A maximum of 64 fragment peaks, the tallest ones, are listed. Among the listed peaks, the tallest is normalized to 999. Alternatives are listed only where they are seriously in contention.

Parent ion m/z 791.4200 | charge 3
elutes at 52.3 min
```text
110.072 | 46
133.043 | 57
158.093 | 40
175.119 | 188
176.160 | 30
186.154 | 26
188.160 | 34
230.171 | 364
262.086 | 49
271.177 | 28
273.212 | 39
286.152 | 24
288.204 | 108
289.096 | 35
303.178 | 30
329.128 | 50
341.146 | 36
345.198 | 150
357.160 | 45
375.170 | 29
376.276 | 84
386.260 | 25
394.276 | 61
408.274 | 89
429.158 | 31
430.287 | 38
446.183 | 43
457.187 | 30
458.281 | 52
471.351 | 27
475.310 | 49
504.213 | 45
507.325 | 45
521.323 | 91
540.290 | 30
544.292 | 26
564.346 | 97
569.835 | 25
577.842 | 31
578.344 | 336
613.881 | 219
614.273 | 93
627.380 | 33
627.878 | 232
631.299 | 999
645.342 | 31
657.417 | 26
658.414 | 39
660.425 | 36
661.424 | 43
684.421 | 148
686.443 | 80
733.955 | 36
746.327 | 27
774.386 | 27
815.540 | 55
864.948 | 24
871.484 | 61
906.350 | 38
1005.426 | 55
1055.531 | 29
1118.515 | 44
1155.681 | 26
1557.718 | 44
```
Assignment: (tmt)-DLK(tmt)PENVLVC(cam)DPAC(cam)QR (99%)
Modified residues: a TMT 6/10/11-plex tag on the N-terminus, a TMT 6/10/11-plex tag on K3, carbamidomethylation on C10 and carbamidomethylation on C14
Formula: C95[13C]8H172N26[15N]2O31S2
Backbone bonds with an ion: 12 of 15
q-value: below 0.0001
Protein: Serine/threonine-protein kinase SBK2 (Sbk2, P0C5K1)
Position in protein: 183-198
Species: Mus musculus
Order not fixed by the main ion series: P4-E5, P12-C14
Peak labels: {"175.119": "y1", "303.178": "y2", "631.299": "y5", "746.327": "y6", "906.350": "y7", "1005.426": "y8", "1118.515": "y9", "1557.718": "y13", "345.198": "b1", "458.281": "b2", "815.540": "b3", "408.274": "b3 2+", "521.323": "b5 2+", "1155.681": "b6", "578.344": "b6 2+", "627.878": "b7 2+", "684.421": "b8 2+", "733.955": "b9 2+", "871.484": "b11 2+", "158.093": "y1-NH3", "286.152": "y2-NH3", "446.183": "y3-NH3", "614.273": "y5-NH3", "569.835": "b6-NH3 2+", "430.287": "a2", "289.096": "C(cam)Q internal", "329.128": "PAC(cam) internal", "341.146": "PEN internal", "457.187": "PAC(cam)Q internal", "471.351": "LK(tmt) internal", "133.043": "C(cam) immonium", "230.171": "cleaved tag"}

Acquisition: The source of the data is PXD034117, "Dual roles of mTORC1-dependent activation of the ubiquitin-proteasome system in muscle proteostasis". Taxon: Mus musculus. The sample: material: skeletal muscle. Proteolysis was carried out with trypsin. Instrument = Q Exactive HF.